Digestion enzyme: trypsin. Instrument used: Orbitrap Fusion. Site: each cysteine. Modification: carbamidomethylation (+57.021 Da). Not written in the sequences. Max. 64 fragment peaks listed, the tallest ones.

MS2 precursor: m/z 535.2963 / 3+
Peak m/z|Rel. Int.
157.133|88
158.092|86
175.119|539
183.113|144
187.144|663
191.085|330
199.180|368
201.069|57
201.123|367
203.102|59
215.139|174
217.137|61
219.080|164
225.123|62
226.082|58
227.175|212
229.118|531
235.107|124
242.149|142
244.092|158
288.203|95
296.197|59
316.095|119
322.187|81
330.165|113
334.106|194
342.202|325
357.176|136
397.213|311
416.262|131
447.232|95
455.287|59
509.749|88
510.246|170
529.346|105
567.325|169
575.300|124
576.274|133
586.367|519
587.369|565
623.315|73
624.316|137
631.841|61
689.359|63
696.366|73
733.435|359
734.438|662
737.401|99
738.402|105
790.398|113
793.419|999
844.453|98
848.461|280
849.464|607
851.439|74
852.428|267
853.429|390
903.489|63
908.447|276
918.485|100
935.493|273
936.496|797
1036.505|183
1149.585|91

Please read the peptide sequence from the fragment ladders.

With a charge of 3+, the precursor at m/z 535.2963 amounts to 1602.867 Da as a neutral molecule.

y ladder from the C-terminus, baseline water + proton = 19.018:
y1 175.119: +156.101 = R
y? 567.325: +392.206 = an unread stretch
y? 696.366: +129.041 = E
y? 793.419: +97.053 = P
y? 908.447: +115.028 = D
y? 1036.505: +128.058 = Q
y? 1149.585: +113.080 = L/I
MH+ - last y ion: 454.29 = an unread stretch

Stepping through the b ions from the N-terminus, beginning from a proton (1.007):
b2 229.118: +228.111 = perhaps D + L/I, or E + V, or M + P (order unknown)
b3 342.202: +113.084 = L/I
b4 455.287: +113.085 = L/I

These steps get as far as [228.111]LLLQDPE[392.206]R, leaving the gaps open. L stands for leucine or isoleucine, which have the same mass.

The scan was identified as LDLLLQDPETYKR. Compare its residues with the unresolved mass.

Gap 228.111 -> LD (228.111)
Gap 392.206 -> TYK (392.206)
The whole peptide comes to 1602.862 Da, against 1602.867 measured.

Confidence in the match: 0.99
Annotated peaks: 175.119 y1; 567.325 y4; 696.366 y5; 793.419 y6; 397.213 y6^2; 908.447 y7; 1036.505 y8; 1149.585 y9; 575.300 y9^2; 631.841 y10^2; 229.118 b2; 342.202 b3; 455.287 b4; 158.092 y1-NH3; 509.749 y8-H2O^2; 510.246 y8-NH3^2; 201.123 a2; 357.176 int. LQD
Probable co-eluting peptide: MSDFGLQLR, 2+, precursor 533.77. Ions: 219.080 b2; 288.203 y2; 334.106 b3; 416.262 y3; 529.346 y4; 586.367 y5; 733.435 y6; 848.461 y7; 935.493 y8